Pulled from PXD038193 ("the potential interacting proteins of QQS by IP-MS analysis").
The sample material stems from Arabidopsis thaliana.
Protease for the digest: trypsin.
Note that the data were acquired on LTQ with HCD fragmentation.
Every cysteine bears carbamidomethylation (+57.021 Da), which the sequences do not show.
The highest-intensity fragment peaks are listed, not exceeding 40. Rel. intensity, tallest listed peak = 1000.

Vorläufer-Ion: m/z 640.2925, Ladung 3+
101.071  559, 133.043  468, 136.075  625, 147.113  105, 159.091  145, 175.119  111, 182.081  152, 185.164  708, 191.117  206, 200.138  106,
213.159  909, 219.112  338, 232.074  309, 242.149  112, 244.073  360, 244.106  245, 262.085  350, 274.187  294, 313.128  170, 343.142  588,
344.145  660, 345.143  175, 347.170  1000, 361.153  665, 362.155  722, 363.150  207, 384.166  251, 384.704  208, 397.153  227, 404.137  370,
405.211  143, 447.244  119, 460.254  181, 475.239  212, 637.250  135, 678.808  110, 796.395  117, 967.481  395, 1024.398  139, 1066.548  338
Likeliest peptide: YPIEHGVVSNWDDMEK
Assignment confidence: 90%
Error: -0.5 ppm; Intensity explained: 10%; Observed mass: 1917.856 Da
Ions assigned:
imm. Y: 136.075
y1: 147.113
imm. W: 159.091
y5: 637.250
b7: 796.395
y8: 1024.398